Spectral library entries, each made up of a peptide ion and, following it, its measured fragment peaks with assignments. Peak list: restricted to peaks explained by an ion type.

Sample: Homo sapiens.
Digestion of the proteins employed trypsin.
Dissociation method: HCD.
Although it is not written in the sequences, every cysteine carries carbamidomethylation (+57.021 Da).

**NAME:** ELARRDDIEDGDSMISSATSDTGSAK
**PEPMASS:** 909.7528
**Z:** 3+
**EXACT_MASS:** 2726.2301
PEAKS
218.1508 109 y2 / 305.1833 85 y3 / 362.2050 102 y4 /
371.2070 151 b6²⁺ / 428.7174 607 b7²⁺ / 463.2510 557 y5 /
549.7855 145 b9²⁺ / 598.2908 99 b10-H2O²⁺ / 607.2943 1000 b10²⁺ /
665.3204 126 y7 / 693.3177 727 b12²⁺ / 766.3658 141 y8 /
802.3668 149 b14²⁺ / 858.9099 148 b15²⁺ / 903.7485 341 precursor-H2O³⁺ /
904.0834 634 precursor-NH3³⁺ / 924.4405 123 y10 / 1011.4610 346 y11 /
1133.0013 474 b21²⁺ / 1213.5968 119 b10 / 1246.5570 97 b24-H2O²⁺ /
1255.5836 109 y13 / 1291.0848 125 b25²⁺ / 1342.6177 478 y14 /
1514.6689 536 y16 / 1629.7189 91 y17 / 1871.8503 142 y19
//
Probability: 0.99

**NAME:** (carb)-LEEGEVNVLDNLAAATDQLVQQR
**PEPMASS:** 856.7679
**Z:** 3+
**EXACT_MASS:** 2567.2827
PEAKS
129.1023 747 a1 / 157.0974 627 b1 / 175.1196 398 y1 /
258.1450 607 a2 / 286.1396 768 b2 / 303.1778 279 y2 /
315.1671 327 internal AAAT / 316.1140 306 internal EEG / 357.1778 237 internal DQL /
415.1817 398 b3 / 431.2365 467 y3 / 442.2299 253 internal EVNV /
472.2040 299 b4 / 530.3066 182 y4 / 601.2498 335 b5 /
643.3925 428 y5 / 771.4476 688 y6 / 886.4786 338 y7 /
987.5195 746 y8 / 1058.5537 656 y9 / 1129.5958 910 y10 /
1200.6323 1000 y11
//
Probability: 0.99

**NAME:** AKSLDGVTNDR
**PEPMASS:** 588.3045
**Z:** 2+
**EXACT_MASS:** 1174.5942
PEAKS
112.0869 17 imm(R-NH3) / 158.0910 13 y1-NH3 / 173.1277 53 internal SL-CO /
175.1198 206 y1 / 183.1119 54 b2-NH3 / 200.1395 430 b2 /
201.1224 18 internal SL / 269.1593 53 b3-H2O / 272.1264 15 internal DGV /
287.1707 110 b3 / 372.2599 18 a4 / 400.2531 31 b4 /
404.1861 20 y3 / 505.2354 142 y4 / 515.2851 115 b5 /
543.7781 16 y10-H2O²⁺ / 552.7888 181 y10²⁺ / 604.3002 32 y5 /
661.3260 479 y6 / 776.3540 356 y7 / 889.4365 265 y8 /
958.4512 84 y9-H2O / 976.4704 1000 y9 / 1001.4908 23 b10
//
Probability: 0.99

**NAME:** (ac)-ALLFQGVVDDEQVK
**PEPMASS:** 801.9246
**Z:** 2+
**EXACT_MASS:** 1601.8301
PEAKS
120.0817 118 imm(F) / 129.1028 30 y1-H2O / 130.0870 61 y1-NH3 /
147.1136 73 y1 / 186.0886 11 internal QG / 199.1452 46 a2 /
199.1812 22 internal LL-CO / 227.1400 1000 b2 / 227.1765 28 internal LL /
233.1658 52 internal LF-CO / 240.0991 32 internal EQ-H2O / 245.0779 22 internal DE /
246.1822 51 y2 / 258.1088 20 internal EQ / 261.1615 41 internal LF /
276.1358 87 internal FQ / 285.1576 12 internal QGV / 312.2299 172 a3 /
330.1304 21 internal VDD / 333.1577 71 internal FQG / 340.2248 729 b3 /
356.2317 49 y3-H2O / 357.2148 45 y3-NH3 / 360.1061 36 internal DDE /
373.1373 31 internal DEQ / 374.2416 60 y3 / 485.2753 66 y4-H2O /
487.2941 97 b4 / 488.1645 48 internal DDEQ / 503.2847 116 y4 /
549.7767 12 y10-H2O²⁺ / 550.2769 12 y10-H2O²⁺ 13C / 618.3135 133 y5 /
672.3749 216 b6 / 733.3391 194 y6 / 771.4366 10 b7 /
832.4080 252 y7 / 931.4800 49 y8 / 988.4996 318 y9 /
1098.5535 24 y10-H2O / 1099.5327 130 y10-NH3 / 1116.5531 24 y10 /
1263.6293 66 y11
//
Probability: 0.99

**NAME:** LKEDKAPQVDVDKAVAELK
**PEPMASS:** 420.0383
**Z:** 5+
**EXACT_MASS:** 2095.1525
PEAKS
147.1131 750 y1 / 169.0983 120 internal AP / 187.1085 890 internal VD-CO /
198.1244 92 internal PQ-CO / 201.0881 156 internal AE / 215.1035 193 internal VD /
225.1611 121 b2-NH3 / 226.1191 683 internal PQ / 228.1328 74 internal QV /
242.1511 109 internal AVA / 242.1869 451 b2 / 244.1302 343 internal DK /
260.1976 1000 y2 / 297.1568 130 internal APQ / 314.1716 147 internal VDV /
315.1671 324 internal DKA / 334.1931 159 b6-H2O²⁺ / 343.1990 167 b6²⁺ /
371.2321 648 b3 / 373.1738 130 internal KED / 389.2387 130 y3 /
437.2612 148 y8²⁺ / 440.2145 105 internal PQVD / 444.2099 457 internal EDKA /
447.2446 125 b8-NH3²⁺ / 460.2797 414 y4 / 544.3055 180 y10²⁺ /
554.2964 198 b10-NH3²⁺ / 559.3423 350 y5 / 612.3752 108 y6-H2O /
630.3825 559 y6 / 667.3760 181 b6-H2O / 685.3879 148 b6 /
758.4745 128 y7 / 873.5017 337 y8
//
Probability: 0.99